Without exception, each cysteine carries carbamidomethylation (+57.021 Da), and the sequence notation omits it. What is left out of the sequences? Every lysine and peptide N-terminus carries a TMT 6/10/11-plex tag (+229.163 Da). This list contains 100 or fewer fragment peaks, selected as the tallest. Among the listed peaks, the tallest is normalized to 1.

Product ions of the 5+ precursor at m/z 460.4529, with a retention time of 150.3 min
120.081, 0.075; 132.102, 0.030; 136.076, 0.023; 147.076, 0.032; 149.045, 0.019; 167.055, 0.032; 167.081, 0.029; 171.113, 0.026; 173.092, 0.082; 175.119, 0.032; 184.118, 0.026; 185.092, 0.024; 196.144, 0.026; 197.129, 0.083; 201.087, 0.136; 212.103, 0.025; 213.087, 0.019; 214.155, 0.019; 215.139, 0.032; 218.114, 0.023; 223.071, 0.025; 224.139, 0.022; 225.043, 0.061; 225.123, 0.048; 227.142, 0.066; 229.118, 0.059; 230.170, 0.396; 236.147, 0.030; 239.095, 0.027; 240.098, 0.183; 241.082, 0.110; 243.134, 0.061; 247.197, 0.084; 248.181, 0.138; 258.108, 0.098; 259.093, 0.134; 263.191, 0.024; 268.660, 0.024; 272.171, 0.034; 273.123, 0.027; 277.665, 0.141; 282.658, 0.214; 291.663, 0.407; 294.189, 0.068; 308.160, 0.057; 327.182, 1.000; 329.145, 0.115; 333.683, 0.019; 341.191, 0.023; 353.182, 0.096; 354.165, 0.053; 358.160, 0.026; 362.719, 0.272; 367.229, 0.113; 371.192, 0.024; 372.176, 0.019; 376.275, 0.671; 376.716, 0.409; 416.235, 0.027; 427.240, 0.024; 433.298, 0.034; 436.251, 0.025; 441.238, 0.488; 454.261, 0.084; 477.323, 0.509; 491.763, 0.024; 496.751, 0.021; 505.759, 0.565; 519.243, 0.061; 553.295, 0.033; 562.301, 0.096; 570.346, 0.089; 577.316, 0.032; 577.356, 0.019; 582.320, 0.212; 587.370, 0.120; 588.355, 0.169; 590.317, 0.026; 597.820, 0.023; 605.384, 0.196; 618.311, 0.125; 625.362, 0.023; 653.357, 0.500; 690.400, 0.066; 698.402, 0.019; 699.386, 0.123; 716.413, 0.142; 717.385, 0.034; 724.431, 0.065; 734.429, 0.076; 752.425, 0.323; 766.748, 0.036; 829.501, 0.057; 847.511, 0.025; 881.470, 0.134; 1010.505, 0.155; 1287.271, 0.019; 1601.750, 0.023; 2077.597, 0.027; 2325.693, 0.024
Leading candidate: HSQAVEELAEQLEQTK
Assignment confidence: 99%
Mods: only the fixed ones
Theoretical neutral mass: 2297.2269 Da
Share of listed intensity explained: 79%
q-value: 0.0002
From protein: Myosin-9 (MYH9, P35579)
Position in protein: 1194-1209
Peak labels:
AV internal 171.113
AE-CO internal 173.092
b1 2+ 184.118
AE internal 201.087
EL-CO internal 215.139
EL-H2O internal 225.123
VE internal 229.118
tag ion 230.170
EQ-H2O internal 240.098
EE-H2O internal 241.082
EL internal 243.134
EQ internal 258.108
EE internal 259.093
b3-H2O 2+ 282.658
b3 2+ 291.663
y3-H2O 2+ 294.189
b4 2+ 327.182
AEQ internal 329.145
EQL-H2O internal 353.182
EEL-H2O internal 354.165
VEE internal 358.160
b1 367.229
EQL internal 371.192
EEL internal 372.176
y1 376.275
b5 2+ 376.716
b2-H2O 436.251
b6 2+ 441.238
b2 454.261
y2 477.323
b7-H2O 2+ 496.751
b7 2+ 505.759
b8-H2O 2+ 553.295
b8 2+ 562.301
b3 582.320
y3-H2O 587.370
y3-NH3 588.355
b9 2+ 597.820
y3 605.384
a4 625.362
b4 653.357
y4-H2O 716.413
a5 724.431
y4 734.429
b5 752.425
precursor 3+ 766.748
y5-H2O 829.501
y5 847.511
b6 881.470
b7 1010.505

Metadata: Material from Homo sapiens was analysed. Recorded for this sample: material: lung tissue; clinical group: never-smoker lung adenocarcinoma without EGFR or ALK alteration; extract: tryptic peptides, high-pH reversed-phase fraction, global proteome; fraction: 1. The protease here was trypsin. Instrument used: Q Exactive. Fragmentation used: HCD.